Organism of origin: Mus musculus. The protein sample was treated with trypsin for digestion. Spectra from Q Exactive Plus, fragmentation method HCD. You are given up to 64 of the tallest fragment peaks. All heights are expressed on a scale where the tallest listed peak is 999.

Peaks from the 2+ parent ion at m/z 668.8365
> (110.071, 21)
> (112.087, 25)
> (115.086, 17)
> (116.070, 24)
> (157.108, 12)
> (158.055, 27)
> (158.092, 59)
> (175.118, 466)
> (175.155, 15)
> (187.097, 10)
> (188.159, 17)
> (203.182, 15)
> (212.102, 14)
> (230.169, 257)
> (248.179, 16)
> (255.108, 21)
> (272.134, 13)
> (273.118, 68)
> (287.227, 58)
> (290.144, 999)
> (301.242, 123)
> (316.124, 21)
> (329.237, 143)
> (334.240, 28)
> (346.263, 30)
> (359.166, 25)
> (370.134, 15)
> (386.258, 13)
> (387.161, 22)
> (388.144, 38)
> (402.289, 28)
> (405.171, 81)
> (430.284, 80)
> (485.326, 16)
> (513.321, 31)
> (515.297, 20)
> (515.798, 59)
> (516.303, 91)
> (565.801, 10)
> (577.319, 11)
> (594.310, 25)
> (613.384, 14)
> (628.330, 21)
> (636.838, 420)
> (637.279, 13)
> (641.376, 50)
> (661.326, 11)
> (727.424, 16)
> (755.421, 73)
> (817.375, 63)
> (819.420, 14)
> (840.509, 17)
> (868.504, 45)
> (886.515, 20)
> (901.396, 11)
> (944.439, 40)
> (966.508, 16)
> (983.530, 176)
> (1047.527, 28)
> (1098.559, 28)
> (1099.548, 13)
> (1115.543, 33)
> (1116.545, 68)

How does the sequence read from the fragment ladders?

A neutral mass of 1335.658 Da follows from the precursor at m/z 668.8365 with charge 2+.

With water plus a proton (19.018) as the starting point, the y ladder from the C-terminus reads:
y1 175.118: +156.100 = R
y2 290.144: +115.026 = D
y3 405.171: +115.027 = perhaps D
Delta mass, final y ion to intact peptide (MH+): 931.49 = a gap of unknown composition

b series, reading in from the N-terminus, initial value a proton (1.007):
b1 329.237: +328.230 = V with the terminal +229.16
b2 430.284: +101.047 = T
b3 577.319: +147.035 = M(+15.99)
b5 819.420: +242.101 = a gap, perhaps N + Q
b7 1047.527: +228.107 = a gap, perhaps D + L/I, or E + V, or M + P
Last b ion to MH+ minus water: 271.13 = a gap, perhaps D + R

From b 819.420, y 405.171 and the neutral mass: 113.08 = L/I

So far the sequence reads [+229.1629]-VTM[+15.9949]<gap 242.101>L<gap 115.027>DR, with masses in place of the unread parts. Each L may be isoleucine.

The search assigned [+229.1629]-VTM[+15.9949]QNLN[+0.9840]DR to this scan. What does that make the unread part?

QN weighs 242.102, for the gap of 242.101.
N[+0.9840] weighs 115.027, for the gap of 115.027.
Calculated mass 1335.666 Da; observed 1335.658 Da.

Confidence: almost certain, 99%
Marked peaks:
m/z 112.087: immonium R-NH3
m/z 157.108: y1-H2O
m/z 158.092: y1-NH3
m/z 175.118: y1
m/z 230.169: whole tag
m/z 272.134: y2-H2O
m/z 273.118: y2-NH3
m/z 290.144: y2
m/z 301.242: a1
m/z 329.237: b1
m/z 387.161: y3-H2O
m/z 388.144: y3-NH3
m/z 402.289: a2
m/z 405.171: y3
m/z 430.284: b2
m/z 513.321: b3-CH4SO
m/z 577.319: b3
m/z 636.838: prec-CH4SO^2
m/z 641.376: b4-CH4SO
m/z 755.421: b5-CH4SO
m/z 819.420: b5
m/z 868.504: b6-CH4SO
m/z 944.439: y8-CH4SO
m/z 983.530: b7-CH4SO
m/z 1047.527: b7
m/z 1098.559: b8-CH4SO